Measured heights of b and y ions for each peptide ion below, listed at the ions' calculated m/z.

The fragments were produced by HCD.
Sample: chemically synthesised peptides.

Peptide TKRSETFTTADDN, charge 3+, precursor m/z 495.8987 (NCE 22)
677.318	1.00 "b12²⁺"
619.804	0.51 "b11²⁺"
562.291	0.37 "b10²⁺"
133.061	0.28 "y1"
526.772	0.20 "b9²⁺"
476.248	0.09 "b8²⁺"
248.088	0.09 "y2"
425.725	0.03 "b7²⁺"
363.115	0.02 "y3"
850.442	0.01 "b7"
951.489	0.01 "b8"
434.152	0.01 "y4"
352.190	0.01 "b6²⁺"
703.373	0.01 "b6"
535.199	0.01 "y5"
386.251	0.01 "b3"
636.247	0.01 "y6"
230.150	0.01 "b2"
1052.537	0.01 "b9"
301.666	0.01 "b5²⁺"

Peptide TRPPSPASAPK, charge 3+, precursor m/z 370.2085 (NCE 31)
244.166	1.00 "y2"
539.294	0.43 "b5"
397.711	0.34 "b8²⁺"
270.150	0.31 "b5²⁺"
147.113	0.26 "y1"
354.195	0.24 "b7²⁺"
433.230	0.18 "b9²⁺"
402.235	0.18 "y4"
315.203	0.16 "y3"
570.325	0.15 "y6"
794.416	0.12 "b8"
355.209	0.11 "b3"

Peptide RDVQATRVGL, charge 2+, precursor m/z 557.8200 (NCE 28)
414.228	1.00 "b7²⁺"
843.505	0.88 "y8"
272.135	0.83 "b2"
189.123	0.54 "y2"
958.532	0.48 "y9"
570.299	0.36 "b5"
492.273	0.35 "b9²⁺"
499.262	0.33 "b4"
744.436	0.28 "y7"
671.347	0.25 "b6"
463.762	0.23 "b8²⁺"
288.192	0.21 "y3"
616.378	0.18 "y6"
132.102	0.16 "y1"
371.204	0.15 "b3"
336.177	0.12 "b6²⁺"
545.341	0.10 "y5"

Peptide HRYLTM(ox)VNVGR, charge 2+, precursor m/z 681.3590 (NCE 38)
175.119	1.00 "y1"
294.167	0.56 "b2"
570.315	0.16 "b4"
445.252	0.16 "y4"
544.320	0.16 "y5"
409.703	0.16 "b6²⁺"
232.140	0.15 "y2"
516.258	0.13 "b8²⁺"
671.362	0.10 "b5"
331.209	0.10 "y3"
1068.551	0.09 "y9"
1031.509	0.09 "b8"
459.237	0.09 "b7²⁺"
457.231	0.06 "b3"
336.185	0.05 "b5²⁺"
917.466	0.05 "b7"
792.403	0.04 "y7"

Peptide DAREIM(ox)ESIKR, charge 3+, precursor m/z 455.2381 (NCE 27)
175.119	1.00 "y1"
503.330	0.98 "y4"
585.299	0.96 "b5"
632.373	0.83 "y5"
416.298	0.56 "y3"
472.215	0.53 "b4"
252.169	0.49 "y4²⁺"
303.214	0.37 "y2"
390.208	0.31 "y6²⁺"
589.322	0.26 "y9²⁺"
732.334	0.25 "b6"
366.671	0.20 "b6²⁺"
861.377	0.16 "b7"
779.408	0.15 "y6"
431.192	0.11 "b7²⁺"
293.153	0.10 "b5²⁺"
948.409	0.08 "b8"
236.611	0.07 "b4²⁺"
187.071	0.07 "b2"

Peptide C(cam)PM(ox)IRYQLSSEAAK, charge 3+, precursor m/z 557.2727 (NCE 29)
706.864	1.00 "y12²⁺"
633.346	0.74 "y11²⁺"
755.390	0.73 "y13²⁺"
147.113	0.69 "y1"
592.294	0.64 "y6"
576.804	0.55 "y10²⁺"
705.378	0.41 "y7"
289.187	0.27 "y3"
505.262	0.26 "y5"
691.316	0.25 "b11²⁺"
218.150	0.25 "y2"
539.762	0.12 "b8²⁺"
483.220	0.10 "b7²⁺"
965.433	0.08 "b7"
258.091	0.08 "b2"

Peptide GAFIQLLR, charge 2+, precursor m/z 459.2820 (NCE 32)
529.346	1.00 "y4"
642.430	0.54 "y5"
276.134	0.25 "b3"
401.287	0.23 "y3"
789.498	0.23 "y6"
175.119	0.17 "y1"
288.203	0.10 "y2"
129.066	0.06 "b2"
389.218	0.05 "b4"
321.719	0.03 "y5²⁺"
395.253	0.01 "y6²⁺"
265.176	0.01 "y4²⁺"
517.277	0.01 "b5"
630.361	0.01 "b6"

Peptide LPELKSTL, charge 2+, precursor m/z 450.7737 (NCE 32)
394.232	1.00 "y7²⁺"
690.403	0.22 "y6"
561.361	0.21 "y5"
787.456	0.17 "y7"
448.277	0.15 "y4"
340.187	0.13 "b3"
132.102	0.12 "y1"
385.226	0.09 "b7²⁺"
211.144	0.05 "b2"
320.182	0.04 "y3"
233.150	0.04 "y2"
769.445	0.03 "b7"
581.366	0.01 "b5"
453.271	0.01 "b4"

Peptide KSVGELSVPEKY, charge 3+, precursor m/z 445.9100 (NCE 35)
536.271	1.00 "y4"
310.176	0.80 "y2"
268.639	0.77 "y4²⁺"
501.267	0.43 "b5"
701.383	0.31 "b7"
614.351	0.19 "b6"
439.219	0.14 "y3"
315.203	0.05 "b3"
635.340	0.05 "y5"
351.195	0.05 "b7²⁺"
372.224	0.05 "b4"
182.081	0.05 "y1"
216.134	0.03 "b2"
722.372	0.03 "y6"
800.451	0.02 "b8"
318.174	0.02 "y5²⁺"
251.137	0.01 "b5²⁺"
307.679	0.01 "b6²⁺"
400.729	0.01 "b8²⁺"

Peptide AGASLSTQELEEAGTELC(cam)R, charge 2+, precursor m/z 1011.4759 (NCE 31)
806.383	1.00 "y7"
735.345	0.98 "y6"
935.425	0.96 "y8"
1064.468	0.88 "y9"
1177.552	0.70 "y10"
175.119	0.62 "y1"
287.135	0.61 "b4"
1306.594	0.52 "y11"
400.219	0.46 "b5"
335.150	0.43 "y2"
448.234	0.41 "y3"
1622.733	0.38 "y14"
1434.653	0.38 "y12"
577.276	0.32 "y4"
1535.701	0.29 "y13"
200.103	0.22 "b3"
716.357	0.19 "b8"
487.251	0.16 "b6"
678.324	0.15 "y5"

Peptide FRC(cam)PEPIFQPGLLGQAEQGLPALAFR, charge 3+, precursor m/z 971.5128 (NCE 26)
674.398	1.00 "y6"
1175.567	0.64 "b9"
844.504	0.43 "y8"
869.486	0.34 "y17²⁺"
1357.722	0.32 "y13"
1101.605	0.29 "y10"
1172.642	0.28 "y11"
690.303	0.24 "b5"
900.440	0.23 "b7"
1047.508	0.19 "b8"
588.287	0.15 "b9²⁺"
393.224	0.15 "y3"
665.324	0.12 "b11²⁺"
175.119	0.12 "y1"
721.866	0.11 "b12²⁺"
787.482	0.10 "y7"
322.187	0.10 "y2"
1470.806	0.09 "y14"
778.408	0.09 "b13²⁺"
1300.701	0.09 "y12"
1442.725	0.08 "b12"
906.467	0.08 "b16²⁺"
1737.965	0.07 "y17"
806.919	0.07 "b14²⁺"
1063.528	0.07 "b19²⁺"
1120.070	0.06 "b20²⁺"
1555.809	0.05 "b13"
524.258	0.05 "b8²⁺"
506.309	0.05 "y4"
337.703	0.04 "y6²⁺"
1329.641	0.04 "b11"
450.723	0.04 "b7²⁺"
304.177	0.04 "b2"
394.181	0.03 "b6²⁺"
1811.926	0.03 "b16"
970.988	0.03 "b17²⁺"
1168.596	0.03 "b21²⁺"
1612.830	0.02 "b14"
735.907	0.02 "y14²⁺"
577.346	0.02 "y5"
1112.118	0.02 "y21²⁺"